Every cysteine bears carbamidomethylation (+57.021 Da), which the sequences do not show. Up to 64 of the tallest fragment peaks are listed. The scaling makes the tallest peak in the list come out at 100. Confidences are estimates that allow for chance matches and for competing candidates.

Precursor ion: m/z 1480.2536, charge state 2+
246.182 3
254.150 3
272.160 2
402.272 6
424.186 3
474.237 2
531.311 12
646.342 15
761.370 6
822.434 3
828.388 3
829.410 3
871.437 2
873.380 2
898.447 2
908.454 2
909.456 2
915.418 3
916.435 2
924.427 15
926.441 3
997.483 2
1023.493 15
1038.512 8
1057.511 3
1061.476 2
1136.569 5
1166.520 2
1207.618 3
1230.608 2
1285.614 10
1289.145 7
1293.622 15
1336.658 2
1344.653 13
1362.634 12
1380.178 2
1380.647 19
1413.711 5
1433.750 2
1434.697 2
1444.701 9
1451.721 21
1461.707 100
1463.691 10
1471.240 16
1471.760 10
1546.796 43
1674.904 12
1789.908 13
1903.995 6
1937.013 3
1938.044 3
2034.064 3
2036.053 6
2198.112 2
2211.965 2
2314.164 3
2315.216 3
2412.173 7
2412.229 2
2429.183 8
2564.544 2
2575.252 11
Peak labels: 246.182 (y2); 254.150 (b3-H2O); 272.160 (b3); 402.272 (y4); 531.311 (y5); 646.342 (y6); 761.370 (y7); 908.454 (b9-H2O); 909.456 (b9-H2O isotope); 924.427 (y8); 1023.493 (y9); 1057.511 (b10); 1136.569 (y10); 1207.618 (y11); 1285.614 (b12); 1336.658 (y12); 1344.653 (y24 2+); 1380.178 (y25 2+); 1413.711 (b13); 1471.240 (p-H2O 2+); 1471.760 (p-NH3 2+); 1546.796 (y14); 1674.904 (y15); 1789.908 (y16); 1937.013 (b18); 2034.064 (y18); 2036.053 (b19); 2314.164 (b21); 2412.173 (y22); 2429.183 (b22); 2575.252 (y23)
Ranked matches:
* LSAIYGGTYMLDKPIEAIVYDDEGVVK, probability 99%
Modifications: none; Share of listed intensity explained: 50%; Cleavages seen: 19 of 26; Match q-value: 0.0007; Protein: Rab GDP dissociation inhibitor (NEMVEDRAFT_v1g163393, A7RW44); Residues: 244-270; Neutral mass: 2958.493 Da

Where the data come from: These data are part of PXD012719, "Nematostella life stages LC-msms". Source species: Nematostella vectensis. Enzymatic digestion was performed using trypsin. Measured on Q Exactive. Processing: isotope clusters collapsed and converted to charge 1; other peaks left as measured.